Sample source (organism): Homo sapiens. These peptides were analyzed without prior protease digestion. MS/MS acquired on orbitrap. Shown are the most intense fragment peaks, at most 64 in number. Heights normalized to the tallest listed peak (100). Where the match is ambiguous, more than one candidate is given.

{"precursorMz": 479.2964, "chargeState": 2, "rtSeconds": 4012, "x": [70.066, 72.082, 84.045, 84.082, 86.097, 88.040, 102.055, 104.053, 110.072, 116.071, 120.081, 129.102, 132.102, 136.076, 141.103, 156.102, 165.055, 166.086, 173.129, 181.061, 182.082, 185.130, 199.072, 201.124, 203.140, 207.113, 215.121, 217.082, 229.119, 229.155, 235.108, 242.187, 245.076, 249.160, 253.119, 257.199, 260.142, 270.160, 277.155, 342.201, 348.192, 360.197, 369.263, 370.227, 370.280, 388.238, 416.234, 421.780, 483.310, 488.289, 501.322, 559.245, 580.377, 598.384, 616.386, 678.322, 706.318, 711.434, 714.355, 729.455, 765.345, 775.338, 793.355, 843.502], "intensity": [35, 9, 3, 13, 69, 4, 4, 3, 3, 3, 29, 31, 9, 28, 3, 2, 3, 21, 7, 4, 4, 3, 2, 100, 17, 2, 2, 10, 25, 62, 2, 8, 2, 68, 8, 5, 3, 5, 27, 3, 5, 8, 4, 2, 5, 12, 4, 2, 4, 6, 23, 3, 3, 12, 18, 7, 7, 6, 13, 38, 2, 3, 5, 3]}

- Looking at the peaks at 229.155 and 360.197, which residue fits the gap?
  The gap is 131.042, which matches methionine (M), residue mass 131.040.

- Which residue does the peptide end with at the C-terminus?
  Leucine or isoleucine, symbol L/I.

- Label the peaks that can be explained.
  132.102 y1 +L, 229.155 y2 +P, 360.197 y3 +M, 488.289 y4 +K, 616.386 y5 +K, 421.780 y7++ +IL, 229.119 b2 +DI, 342.201 b3 +L, 580.377 b5-H2O, 88.040 a1, 201.124 a2, 242.187 int(LK), 257.199 int(KK), 260.142 int(KM), 370.280 int(LKK), 388.238 int(KKM), 501.322 int(LKKM), 70.066 imm(P), 84.082 imm(K-NH3), 86.097 imm(L/I), 104.053 imm(M)

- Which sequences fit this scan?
  DILKKMPL (confidence 99%)

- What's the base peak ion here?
  You are looking at a2 at m/z 201.124, which corresponds to the first 2 residues (DI), charge 1+, minus CO.

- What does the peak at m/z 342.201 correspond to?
  The m/z 342.201 peak is b3, meaning the first 3 residues (DIL), charge 1+.

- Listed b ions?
  b2 and b3.

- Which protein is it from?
  Ras-related protein Rab-12 (RAB12, Q6IQ22), residues 203 to 210.